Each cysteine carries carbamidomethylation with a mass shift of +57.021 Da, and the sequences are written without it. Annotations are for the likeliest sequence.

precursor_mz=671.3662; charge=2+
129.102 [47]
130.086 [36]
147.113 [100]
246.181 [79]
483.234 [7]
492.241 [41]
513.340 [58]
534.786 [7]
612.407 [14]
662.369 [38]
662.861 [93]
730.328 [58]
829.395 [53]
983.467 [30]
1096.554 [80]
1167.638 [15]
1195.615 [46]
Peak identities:
| m/z | ion |
|---|---|
| 147.113 | y1 |
| 246.181 | y2 |
| 513.340 | y5 |
| 612.407 | y6 |
| 730.328 | b7 |
| 829.395 | b8 |
| 983.467 | b10 |
| 492.241 | b10(2+) |
| 1096.554 | b11 |
| 1195.615 | b12 |
| 129.102 | y1-H2O |
| 130.086 | y1-NH3 |
| 483.234 | b10-H2O(2+) |
| 662.369 | precursor-H2O(2+) |
| 662.861 | precursor-NH3(2+) |
Top hit: QAAMRGDVPGLVK
Confidence: 0.90
Lower-ranked matches: n/a
Modified residues: none
Elemental formula: C57H100N18O17S
Backbone bonds with an ion: 5 of 12
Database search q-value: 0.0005
Source protein: Small ribosomal subunit protein uS14 (rpsN, Q88QM2)
Species: Pseudomonas putida
Residues whose order the peaks leave open: Q1-D7, P9-G10

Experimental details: The sample under study is from Pseudomonas putida KT2440. Experimental condition: strain: PaW85 (KT2440 isogenic); material: whole cells; genotype: wild type; medium: M9 glucose + casamino acids; time: mid-log phase. Digestion protease: trypsin. The mass spectrometer used for acquisition was LTQ Orbitrap XL.